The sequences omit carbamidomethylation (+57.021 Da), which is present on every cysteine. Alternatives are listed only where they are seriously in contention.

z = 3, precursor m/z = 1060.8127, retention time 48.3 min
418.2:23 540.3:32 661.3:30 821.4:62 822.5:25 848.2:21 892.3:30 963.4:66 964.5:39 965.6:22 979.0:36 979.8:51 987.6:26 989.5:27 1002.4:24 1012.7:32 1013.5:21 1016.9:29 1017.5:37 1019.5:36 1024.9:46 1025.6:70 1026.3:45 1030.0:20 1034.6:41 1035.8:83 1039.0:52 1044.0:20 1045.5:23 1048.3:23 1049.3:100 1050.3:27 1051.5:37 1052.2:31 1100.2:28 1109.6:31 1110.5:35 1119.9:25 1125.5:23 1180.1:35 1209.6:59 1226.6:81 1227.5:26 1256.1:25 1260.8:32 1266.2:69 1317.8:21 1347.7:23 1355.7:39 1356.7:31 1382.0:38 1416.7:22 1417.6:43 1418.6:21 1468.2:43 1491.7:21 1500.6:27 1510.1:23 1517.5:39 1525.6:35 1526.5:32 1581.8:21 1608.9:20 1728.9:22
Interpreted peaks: no assignments
Likeliest peptide: no reliable match
Measured neutral mass: 3179.416 Da

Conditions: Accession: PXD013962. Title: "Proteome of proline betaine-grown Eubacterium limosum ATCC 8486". This sample is of Eubacterium limosum origin. Sample details: strain: ATCC 8486; material: cells; medium: defined medium with 50 mM proline betaine; treatment: growth substrate proline betaine. Peptides were generated by digestion with trypsin. Data acquired on Orbitrap Fusion. Fragment m/z values are accurate only to about 0.5.